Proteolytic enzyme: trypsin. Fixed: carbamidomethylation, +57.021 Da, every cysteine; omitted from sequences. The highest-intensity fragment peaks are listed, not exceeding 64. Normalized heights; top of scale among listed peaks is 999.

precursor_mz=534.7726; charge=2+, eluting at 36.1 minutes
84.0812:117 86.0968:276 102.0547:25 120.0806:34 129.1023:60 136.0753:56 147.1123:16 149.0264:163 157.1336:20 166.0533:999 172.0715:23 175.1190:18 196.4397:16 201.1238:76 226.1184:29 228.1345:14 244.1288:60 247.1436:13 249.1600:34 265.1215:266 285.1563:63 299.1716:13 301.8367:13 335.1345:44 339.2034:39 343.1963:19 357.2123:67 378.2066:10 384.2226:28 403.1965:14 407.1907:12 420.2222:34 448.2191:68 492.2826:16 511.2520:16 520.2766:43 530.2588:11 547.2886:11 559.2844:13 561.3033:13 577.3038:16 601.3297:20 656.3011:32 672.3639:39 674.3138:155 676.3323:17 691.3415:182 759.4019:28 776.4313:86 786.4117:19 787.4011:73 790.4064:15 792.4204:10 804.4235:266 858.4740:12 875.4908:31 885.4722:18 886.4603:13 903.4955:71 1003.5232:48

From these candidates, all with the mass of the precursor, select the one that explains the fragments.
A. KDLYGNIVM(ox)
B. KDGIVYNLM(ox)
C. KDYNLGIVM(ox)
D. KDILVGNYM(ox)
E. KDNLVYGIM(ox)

Answer: A
Ion matches (b and y): 10 for A, 4 for B, 8 for C, 4 for D and 4 for E.

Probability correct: 0.99
Fragment assignments:
166.05: y1
265.12: y2
378.21: y3
244.13: b2
357.21: b3
520.28: b4
577.30: b5
691.34: b6
804.42: b7
903.50: b8
102.05: y1-64
201.12: y2-64
226.12: b2-18
339.20: b3-18
559.28: b5-18
674.31: b6-17
786.41: b7-18
787.40: b7-17
885.47: b8-18
886.46: b8-17
492.28: a4
776.43: a7
172.07: int. GN
228.13: int. NI
285.16: int. GNI
335.13: int. YGN
384.22: int. GNIV
448.22: int. LYGN
84.08: imm. K-17
86.10: imm. L/I
136.08: imm. Y